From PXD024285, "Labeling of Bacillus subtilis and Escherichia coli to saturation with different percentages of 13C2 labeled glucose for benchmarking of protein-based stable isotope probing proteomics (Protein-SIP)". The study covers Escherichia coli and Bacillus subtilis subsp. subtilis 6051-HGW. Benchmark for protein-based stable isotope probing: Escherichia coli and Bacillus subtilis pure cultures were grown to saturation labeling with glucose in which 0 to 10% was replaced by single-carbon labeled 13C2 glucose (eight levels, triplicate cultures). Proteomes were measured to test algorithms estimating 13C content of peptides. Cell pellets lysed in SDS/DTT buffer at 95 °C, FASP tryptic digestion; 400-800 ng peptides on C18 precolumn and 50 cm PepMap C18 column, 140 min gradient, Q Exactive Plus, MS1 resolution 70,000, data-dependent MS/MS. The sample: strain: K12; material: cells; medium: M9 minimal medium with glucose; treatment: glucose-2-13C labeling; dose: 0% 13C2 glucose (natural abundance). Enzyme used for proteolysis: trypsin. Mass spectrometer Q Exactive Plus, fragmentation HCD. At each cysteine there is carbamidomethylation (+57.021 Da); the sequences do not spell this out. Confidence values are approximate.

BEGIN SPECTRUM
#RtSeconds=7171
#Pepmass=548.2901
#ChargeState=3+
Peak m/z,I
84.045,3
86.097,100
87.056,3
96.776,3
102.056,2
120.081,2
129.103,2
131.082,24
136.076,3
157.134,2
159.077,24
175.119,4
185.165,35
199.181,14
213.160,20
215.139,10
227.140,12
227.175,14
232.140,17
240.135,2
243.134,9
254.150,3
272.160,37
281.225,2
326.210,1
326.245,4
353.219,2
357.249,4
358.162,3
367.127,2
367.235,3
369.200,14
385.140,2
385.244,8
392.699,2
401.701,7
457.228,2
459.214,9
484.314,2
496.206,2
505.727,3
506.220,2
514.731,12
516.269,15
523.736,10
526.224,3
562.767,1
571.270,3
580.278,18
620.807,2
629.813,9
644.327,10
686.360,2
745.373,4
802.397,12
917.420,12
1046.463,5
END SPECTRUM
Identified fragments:
y1: 175.119
y2: 232.140
y3: 369.200
y4: 516.269
y5: 644.327
y6: 745.373
y7: 802.397
y7^2+: 401.701
y8: 917.420
y8^2+: 459.214
y9: 1046.463
y9^2+: 523.736
y10^2+: 580.278
y11^2+: 629.813
y12^2+: 686.360
b2: 159.077
b3: 272.160
b4: 385.244
b5: 484.314
y7-18^2+: 392.699
y9-18^2+: 514.731
y10-18^2+: 571.270
y11-18^2+: 620.807
b3-18: 254.150
b4-18: 367.235
a2: 131.082
a4: 357.249
internal LV-28: 185.165
internal LL-28: 199.181
internal LV: 213.160
internal LE-28: 215.139
internal LL: 227.175
internal LE: 243.134
internal LLV: 326.245
internal LED: 358.162
internal VLED: 457.228
immonium E-18: 84.045
immonium L/I: 86.097
immonium E: 102.056
immonium F: 120.081
Best candidate: SALLVLEDGTQFHGR
Reliability: 99%
Elemental formula: C72H115N21O23; Explained intensity: 91%; From protein: Carbamoyl phosphate synthase small chain (carA, P0A6F2)